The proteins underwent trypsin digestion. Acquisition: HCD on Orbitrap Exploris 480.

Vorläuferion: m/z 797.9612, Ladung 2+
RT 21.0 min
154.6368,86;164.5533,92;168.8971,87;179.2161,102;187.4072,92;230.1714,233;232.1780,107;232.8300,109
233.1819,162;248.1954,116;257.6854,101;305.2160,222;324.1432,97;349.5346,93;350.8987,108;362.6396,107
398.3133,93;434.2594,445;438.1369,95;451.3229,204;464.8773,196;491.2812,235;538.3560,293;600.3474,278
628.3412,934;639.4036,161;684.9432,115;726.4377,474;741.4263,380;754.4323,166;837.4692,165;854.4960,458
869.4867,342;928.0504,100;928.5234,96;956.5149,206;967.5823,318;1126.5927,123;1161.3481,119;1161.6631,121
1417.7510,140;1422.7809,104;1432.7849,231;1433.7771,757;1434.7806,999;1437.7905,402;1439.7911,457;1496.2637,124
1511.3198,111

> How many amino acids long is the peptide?
It contains 9 residues.

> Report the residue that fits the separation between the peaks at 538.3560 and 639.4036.
A residue mass of 101.0477, that of threonine (T), matches the observed gap of 101.0476.

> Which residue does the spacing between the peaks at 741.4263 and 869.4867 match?
The separation is 128.0604, consistent with glutamine (Q) at residue mass 128.0586.

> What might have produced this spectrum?
(tmtpro)-EGHLQSTSK(tmtpro) (confidence 99%)

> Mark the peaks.
305.2160 is intact tag; 434.2594 is b1; 451.3229 is y1; 491.2812 is b2; 538.3560 is y2; 600.3474 is a3; 628.3412 is b3; 639.4036 is y3; 726.4377 is y4; 741.4263 is b4; 837.4692 is y5-NH3; 854.4960 is y5; 869.4867 is b5; 928.5234 is a6; 956.5149 is b6; 967.5823 is y6; 1126.5927 is b8-H2O; 1161.6631 is y8

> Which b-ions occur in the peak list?
b1, b2, b3, b4, b5 and b6.